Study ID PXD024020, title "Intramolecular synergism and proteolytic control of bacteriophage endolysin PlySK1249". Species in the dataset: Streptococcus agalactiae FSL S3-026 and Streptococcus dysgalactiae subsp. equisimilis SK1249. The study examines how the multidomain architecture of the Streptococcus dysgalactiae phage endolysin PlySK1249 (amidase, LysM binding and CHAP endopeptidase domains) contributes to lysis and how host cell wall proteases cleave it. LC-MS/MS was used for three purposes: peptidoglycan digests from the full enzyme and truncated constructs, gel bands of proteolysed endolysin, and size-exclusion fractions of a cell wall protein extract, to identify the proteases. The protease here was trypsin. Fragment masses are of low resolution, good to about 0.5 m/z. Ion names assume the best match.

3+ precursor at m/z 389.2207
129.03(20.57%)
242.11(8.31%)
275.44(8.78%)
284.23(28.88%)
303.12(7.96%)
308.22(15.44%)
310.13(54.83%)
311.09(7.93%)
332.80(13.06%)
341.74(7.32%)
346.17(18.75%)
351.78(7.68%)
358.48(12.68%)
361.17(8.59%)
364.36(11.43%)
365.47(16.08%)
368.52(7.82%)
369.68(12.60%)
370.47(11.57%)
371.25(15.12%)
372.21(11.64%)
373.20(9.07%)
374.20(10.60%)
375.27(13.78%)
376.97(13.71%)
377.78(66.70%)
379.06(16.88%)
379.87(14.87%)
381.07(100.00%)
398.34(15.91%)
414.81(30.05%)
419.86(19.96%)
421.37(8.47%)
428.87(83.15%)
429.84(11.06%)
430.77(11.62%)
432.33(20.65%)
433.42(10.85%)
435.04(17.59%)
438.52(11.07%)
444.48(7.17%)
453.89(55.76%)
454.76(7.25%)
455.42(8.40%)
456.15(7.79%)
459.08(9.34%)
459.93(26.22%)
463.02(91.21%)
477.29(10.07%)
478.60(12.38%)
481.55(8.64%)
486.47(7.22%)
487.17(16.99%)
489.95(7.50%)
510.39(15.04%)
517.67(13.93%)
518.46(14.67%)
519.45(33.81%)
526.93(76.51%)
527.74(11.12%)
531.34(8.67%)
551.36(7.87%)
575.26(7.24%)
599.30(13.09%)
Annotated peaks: b(2) (242.11); y(4)^2+ (284.23); y(2) (310.13); y(5)^2+ (341.74); y(8)^3+ (351.78); b(6)^2+ (364.36); b(3) (371.25); y(6)^2+ (398.34); b(7)^2+ (428.87); y(7)^2+ (463.02); b(8)^2+ (510.39); y(8)^2+ (526.93); b(5) (599.30)
Best match: LKELDKEYK
Probability: 0.99
Modified residues: none | Molecular formula: C53H88N12O17 | Calculated monoisotopic mass: 1164.6390 Da | Mass error: +1.1 ppm | Matched intensity: 34% | Bond coverage: 8 of 8 | Observed mass: 1164.640 Da | Order not fixed by the main ion series: none